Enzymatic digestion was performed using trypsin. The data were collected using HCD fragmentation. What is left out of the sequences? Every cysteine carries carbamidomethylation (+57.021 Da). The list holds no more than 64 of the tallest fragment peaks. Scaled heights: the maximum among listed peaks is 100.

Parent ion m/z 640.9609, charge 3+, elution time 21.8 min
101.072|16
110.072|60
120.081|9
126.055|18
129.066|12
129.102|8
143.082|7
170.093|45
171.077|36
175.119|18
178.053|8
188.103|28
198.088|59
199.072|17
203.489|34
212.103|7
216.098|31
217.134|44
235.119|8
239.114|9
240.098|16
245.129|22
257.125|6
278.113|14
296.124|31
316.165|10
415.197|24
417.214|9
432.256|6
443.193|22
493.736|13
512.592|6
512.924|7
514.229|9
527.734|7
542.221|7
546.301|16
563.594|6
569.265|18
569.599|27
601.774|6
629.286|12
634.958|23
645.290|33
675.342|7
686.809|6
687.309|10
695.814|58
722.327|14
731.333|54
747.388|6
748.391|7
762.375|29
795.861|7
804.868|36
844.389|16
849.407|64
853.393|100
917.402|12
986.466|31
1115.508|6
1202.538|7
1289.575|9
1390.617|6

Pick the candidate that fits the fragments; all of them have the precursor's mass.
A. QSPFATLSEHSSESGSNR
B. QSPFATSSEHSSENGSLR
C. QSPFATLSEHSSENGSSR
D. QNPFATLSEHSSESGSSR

Choice B (QSPFATSSEHSSENGSLR). How many b and y ions match? 9 for A, 19 for B, 9 for C and 1 for D.

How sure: secure
Ion assignments: 101.07: a1, 110.07: imm. H, 120.08: imm. F, 175.12: y1, 188.10: a2, 198.09: b2-H2O, 199.07: b2-NH3, 216.10: b2, 217.13: PF-CO internal, 245.13: PF internal, 296.12: b3-NH3, 316.17: PFA internal, 417.21: PFAT internal, 432.26: y4, 443.19: b4-NH3, 493.74: y9²⁺, 514.23: b5-NH3, 527.73: b10-H2O²⁺, 546.30: y5, 569.27: y16³⁺, 569.60: y16³⁺ isotope, 601.77: y11²⁺, 634.96: p-H2O³⁺, 645.29: y12²⁺, 675.34: y6, 686.81: y13-H2O²⁺, 695.81: y13²⁺, 722.33: y14-H2O²⁺, 731.33: y14²⁺, 762.38: y7, 795.86: y15-H2O²⁺, 804.87: y15²⁺, 844.39: y16-H2O²⁺, 849.41: y8, 853.39: y16²⁺, 917.40: b9-H2O, 986.47: y9, 1115.51: y10, 1202.54: y11, 1289.58: y12, 1390.62: y13